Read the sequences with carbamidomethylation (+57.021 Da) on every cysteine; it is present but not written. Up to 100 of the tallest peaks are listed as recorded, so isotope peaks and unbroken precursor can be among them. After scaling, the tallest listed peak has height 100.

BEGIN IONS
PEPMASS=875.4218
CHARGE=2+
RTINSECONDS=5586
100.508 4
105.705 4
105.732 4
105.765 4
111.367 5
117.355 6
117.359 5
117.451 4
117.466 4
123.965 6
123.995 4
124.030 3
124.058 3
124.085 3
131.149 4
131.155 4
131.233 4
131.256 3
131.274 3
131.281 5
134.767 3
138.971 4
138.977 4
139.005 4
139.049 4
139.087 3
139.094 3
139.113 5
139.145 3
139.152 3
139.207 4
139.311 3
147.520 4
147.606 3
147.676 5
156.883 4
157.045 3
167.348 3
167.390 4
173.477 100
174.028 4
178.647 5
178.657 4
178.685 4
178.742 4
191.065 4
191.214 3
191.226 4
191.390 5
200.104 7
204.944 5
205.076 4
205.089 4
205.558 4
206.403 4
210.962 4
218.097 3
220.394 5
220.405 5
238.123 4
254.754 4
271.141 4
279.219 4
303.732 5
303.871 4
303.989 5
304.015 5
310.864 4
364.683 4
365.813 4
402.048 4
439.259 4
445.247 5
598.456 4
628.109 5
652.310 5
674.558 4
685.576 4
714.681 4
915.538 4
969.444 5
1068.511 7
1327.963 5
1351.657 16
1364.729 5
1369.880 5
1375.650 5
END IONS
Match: QAAQPWVMSVAGSFDR (prob. 90%)
Chemical formula: C77H116N22O23S
Monoisotopic mass: 1748.8304 Da
Bonds covered: 6 of 15
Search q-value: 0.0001
Order taken from the database: Q1-A2, P5-W6, M8-V10, A11-R16
Ions assigned: b2+ (200.10), b3+ (271.14), y6+ (652.31), y9+ (969.44), y10+ (1068.51), y12+ (1351.66)

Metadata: Taxon: Nitratidesulfovibrio vulgaris str. Hildenborough. Sample details: strain: Hildenborough DSM 644; material: whole cell pellet; treatment: no sulfamethoxazole; dose: 0 µM; medium: hydrogen, acetate, sulfate; time: day 31, late stationary phase; extract: tryptic digest of crude extract. Proteolytic enzyme: trypsin. Mass spectrometer: Orbitrap Fusion. Fragmentation method: HCD.